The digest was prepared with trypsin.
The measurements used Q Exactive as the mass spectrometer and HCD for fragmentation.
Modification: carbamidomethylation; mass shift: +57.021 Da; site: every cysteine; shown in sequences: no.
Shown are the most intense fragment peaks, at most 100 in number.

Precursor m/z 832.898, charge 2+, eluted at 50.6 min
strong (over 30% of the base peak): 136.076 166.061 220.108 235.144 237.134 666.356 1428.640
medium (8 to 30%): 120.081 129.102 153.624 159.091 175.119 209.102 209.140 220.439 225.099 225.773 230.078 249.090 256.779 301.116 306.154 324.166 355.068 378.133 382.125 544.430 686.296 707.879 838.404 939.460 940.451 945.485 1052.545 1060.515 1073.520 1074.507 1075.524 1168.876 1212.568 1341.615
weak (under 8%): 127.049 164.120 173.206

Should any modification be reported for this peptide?
No, none.

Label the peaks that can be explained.
120.081 is imm F | 175.119 is y_1 | 209.140 is a_2 | 225.099 is int(HS) | 237.134 is b_2 | 306.154 is b_3-18 | 324.166 is b_3 | 666.356 is y_6 | 838.404 is y_8 | 939.460 is y_9 | 1052.545 is y_10 | 1212.568 is y_11 | 1341.615 is y_12 | 1428.640 is y_13

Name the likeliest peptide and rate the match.
VHSECLTGDTFGSVR (confidence 0.90)